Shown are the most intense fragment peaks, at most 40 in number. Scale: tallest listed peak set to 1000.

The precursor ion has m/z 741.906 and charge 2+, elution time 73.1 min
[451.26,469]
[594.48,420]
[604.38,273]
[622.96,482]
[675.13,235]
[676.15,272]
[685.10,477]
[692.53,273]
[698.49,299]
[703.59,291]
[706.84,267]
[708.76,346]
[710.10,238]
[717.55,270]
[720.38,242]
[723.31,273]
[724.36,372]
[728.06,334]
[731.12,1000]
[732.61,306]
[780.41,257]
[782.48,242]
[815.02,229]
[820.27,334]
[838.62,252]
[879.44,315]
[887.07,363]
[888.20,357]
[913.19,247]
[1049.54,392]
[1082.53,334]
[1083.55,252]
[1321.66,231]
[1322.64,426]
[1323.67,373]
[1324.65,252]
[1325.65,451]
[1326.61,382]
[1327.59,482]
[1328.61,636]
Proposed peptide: (tmtpro)-EGIVGSWFGAR
How sure: 90%
Mods: a TMTpro tag on the N-terminus
Elemental formula: C62[13C]7H104N16[15N]2O18
Calculated monoisotopic mass: 1481.7952 Da
Cleavages seen: 4 of 10
Organism: Homo sapiens
Neutral mass: 1481.797 Da
Order not shown by the fragments: G2-I3, S6-R11
Annotated peaks:
- y6, 723.31
- y7, 780.41
- y8, 879.44
- y10, 1049.54
- b3, 604.38
- b4, 703.59
- p-H2O++, 732.61

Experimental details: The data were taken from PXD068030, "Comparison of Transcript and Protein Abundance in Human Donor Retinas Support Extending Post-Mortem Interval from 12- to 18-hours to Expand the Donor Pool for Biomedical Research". organism=Homo sapiens. Experimental condition: material: retina (macular punch inferior to fovea); mixed in multiplex: post-mortem interval 12 h and 18 h, 7 donors; fraction: high pH fraction 31% acetonitrile. The proteins underwent trypsin digestion. Instrument: Orbitrap Eclipse, CID. Low-resolution MS/MS; allow 0.5 m/z on fragment masses.